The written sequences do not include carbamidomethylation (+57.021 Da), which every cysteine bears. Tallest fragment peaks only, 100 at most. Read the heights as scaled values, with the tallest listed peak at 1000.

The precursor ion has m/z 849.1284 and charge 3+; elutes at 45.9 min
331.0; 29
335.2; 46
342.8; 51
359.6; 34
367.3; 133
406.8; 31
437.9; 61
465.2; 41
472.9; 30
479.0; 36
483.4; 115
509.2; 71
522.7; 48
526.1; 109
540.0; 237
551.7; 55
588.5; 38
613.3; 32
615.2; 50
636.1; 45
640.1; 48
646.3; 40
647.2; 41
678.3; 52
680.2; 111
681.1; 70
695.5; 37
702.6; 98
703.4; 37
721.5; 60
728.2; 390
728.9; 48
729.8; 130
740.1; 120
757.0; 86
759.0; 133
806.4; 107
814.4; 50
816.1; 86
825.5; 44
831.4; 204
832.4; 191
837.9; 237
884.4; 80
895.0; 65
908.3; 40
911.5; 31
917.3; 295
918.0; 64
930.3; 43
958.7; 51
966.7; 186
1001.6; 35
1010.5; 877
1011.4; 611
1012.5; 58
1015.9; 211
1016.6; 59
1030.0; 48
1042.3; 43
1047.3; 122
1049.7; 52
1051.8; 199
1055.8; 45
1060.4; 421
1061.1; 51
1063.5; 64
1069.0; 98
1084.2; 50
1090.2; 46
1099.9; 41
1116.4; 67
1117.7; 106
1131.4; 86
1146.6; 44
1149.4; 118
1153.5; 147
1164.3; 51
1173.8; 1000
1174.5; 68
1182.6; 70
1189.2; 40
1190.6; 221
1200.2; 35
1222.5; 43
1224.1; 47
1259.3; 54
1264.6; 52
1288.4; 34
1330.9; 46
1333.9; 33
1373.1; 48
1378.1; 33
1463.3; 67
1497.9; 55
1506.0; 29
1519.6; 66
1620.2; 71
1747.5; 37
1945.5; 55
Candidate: AKNLVSVAQEIEDTYGVPITNKR
Posterior probability: 99%
Other possibilities: none
Mods: none; Elemental formula: C111H185N31O37; Matched intensity: 39%; Bonds covered: 11 of 22; From protein: UPF0210 protein C8U37_111108 (C8U37_111108, A0A2T5IJL5); Residues: 53-75; Neutral mass: 2544.363 Da
Peaks accounted for: 509.2 = b5-17; 526.1 = b5; 728.2 = y6; 831.4 = b15^2+; 884.4 = y8; 911.5 = b9; 917.3 = y16^2+; 966.7 = y17^2+; 1010.5 = y18^2+; 1047.3 = y9; 1060.4 = y19^2+; 1116.4 = y20^2+; 1131.4 = y10-17; 1153.5 = b11; 1173.8 = y21^2+

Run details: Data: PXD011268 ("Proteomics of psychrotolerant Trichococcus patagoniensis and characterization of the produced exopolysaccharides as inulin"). The specimen is from Trichococcus patagoniensis. Conditions of this sample: strain: DSM 18806T; material: cells; treatment: growth at 30 °C; extract: French press lysate, in-gel tryptic digest; fraction: gel slice c. enzyme=trypsin. Measured on LTQ Orbitrap (CID). Fragment masses are of low resolution, good to about 0.5 m/z.